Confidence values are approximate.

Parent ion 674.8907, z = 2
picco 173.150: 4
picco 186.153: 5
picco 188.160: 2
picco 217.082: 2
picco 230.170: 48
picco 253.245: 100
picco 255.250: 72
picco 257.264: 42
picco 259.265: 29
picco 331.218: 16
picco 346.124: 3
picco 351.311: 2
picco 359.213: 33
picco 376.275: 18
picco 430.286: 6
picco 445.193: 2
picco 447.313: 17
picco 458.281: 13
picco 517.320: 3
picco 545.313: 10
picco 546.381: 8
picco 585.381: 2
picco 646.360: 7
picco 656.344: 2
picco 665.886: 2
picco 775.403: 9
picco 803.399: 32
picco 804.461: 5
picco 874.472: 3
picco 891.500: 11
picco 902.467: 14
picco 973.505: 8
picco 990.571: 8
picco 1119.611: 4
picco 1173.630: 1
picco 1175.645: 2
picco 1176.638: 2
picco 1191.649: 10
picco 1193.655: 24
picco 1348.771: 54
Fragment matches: intact tag at 230.170, a1 at 331.218, int(SEE) at 346.124, b1 at 359.213, y1 at 376.275, a2 at 430.286, int(VSEE) at 445.193, y2 at 447.313, b2 at 458.281, a3 at 517.320, b3 at 545.313, y3 at 546.381, b4-H2O at 656.344, precursor-H2O++ at 665.886, a5 at 775.403, b5 at 803.399, y5 at 804.461, y6-NH3 at 874.472, y6 at 891.500, b6 at 902.467, b7 at 973.505, y7 at 990.571, precursor at 1348.771
Call: (tmt)-EVSEEVAK(tmt)
Confidence: 99%
Theoretical neutral mass: 1347.7651 Da
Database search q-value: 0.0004
Order not shown by the fragments: none

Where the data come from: In terms of species, the sample is from Lathyrus oleraceus subsp. oleraceus. Recorded for this sample: material: seed protein isolate. Proteins were proteolysed with trypsin. Acquired on Q Exactive.